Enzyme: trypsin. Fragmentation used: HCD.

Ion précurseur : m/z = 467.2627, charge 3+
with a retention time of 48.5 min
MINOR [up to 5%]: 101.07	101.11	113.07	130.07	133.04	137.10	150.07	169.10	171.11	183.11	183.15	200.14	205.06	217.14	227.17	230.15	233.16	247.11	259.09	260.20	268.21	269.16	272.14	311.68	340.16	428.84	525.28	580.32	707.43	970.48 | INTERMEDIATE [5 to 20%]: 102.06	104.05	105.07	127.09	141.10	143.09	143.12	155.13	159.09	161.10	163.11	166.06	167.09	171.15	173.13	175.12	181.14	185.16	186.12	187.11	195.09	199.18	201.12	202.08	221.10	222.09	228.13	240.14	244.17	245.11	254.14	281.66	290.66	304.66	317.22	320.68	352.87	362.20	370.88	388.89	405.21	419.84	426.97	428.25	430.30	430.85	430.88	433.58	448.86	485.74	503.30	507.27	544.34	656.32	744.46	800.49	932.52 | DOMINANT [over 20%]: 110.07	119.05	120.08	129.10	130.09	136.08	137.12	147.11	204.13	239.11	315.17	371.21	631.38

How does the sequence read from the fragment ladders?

The precursor ion (m/z 467.2627, charge 3+) has a neutral mass of 1398.766 Da.

y ladder as read from the C-terminus, with water plus a proton (19.018) as the base:
y1 147.11: +128.09 = K
y2 204.13: +57.02 = G
y3 317.22: +113.09 = L/I
y4 430.30: +113.08 = L/I
y5 544.34: +114.04 = N
y6 631.38: +87.04 = S
y7 744.46: +113.08 = L/I
y9 932.52: +188.06 = possibly G + M, or S + T (order not shown)
Last y ion to MH+: 467.25 = an open gap

The b series is read from the N-terminus and starts from a proton (1.007):
b2 239.11: +238.10 = possibly H + T (order not shown)
b3 340.16: +101.05 = T
b5 525.28: +185.12 = possibly G + K (order not shown)
b6 656.32: +131.04 = M
b ion 970.48: +314.16 = possibly K + W (order not shown)

b 340.16 plus y 932.52 differs from the neutral mass plus two protons by 128.10 = K
b 525.28 plus y 932.52 differs from the neutral mass plus two protons by 57.02 = G

From these steps alone: {238.10}TKGMLSNLLGK. Each L may be isoleucine.

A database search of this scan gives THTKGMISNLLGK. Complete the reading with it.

238.10 Da is TH, whose residues add up to 238.107.
Peptide mass: 1398.765 Da (calculated).

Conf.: very high
Labelled peaks: imm K at 101.11 | imm M at 104.05 | imm H at 110.07 | y1-H2O at 129.10 | y1-NH3 at 130.09 | y1 at 147.11 | y2-H2O at 186.12 | y2-NH3 at 187.11 | y2 at 204.13 | b2-H2O at 221.10 | b2 at 239.11 | b5-H2O++ at 254.14 | ISN internal at 315.17 | y3 at 317.22 | b3 at 340.16 | ISNL internal at 428.25 | y4 at 430.30 | y12+++ at 433.58 | b9++ at 485.74 | b5-H2O at 507.27 | b5 at 525.28 | y5 at 544.34 | y6 at 631.38 | b6 at 656.32 | y7 at 744.46 | y9 at 932.52 | b9 at 970.48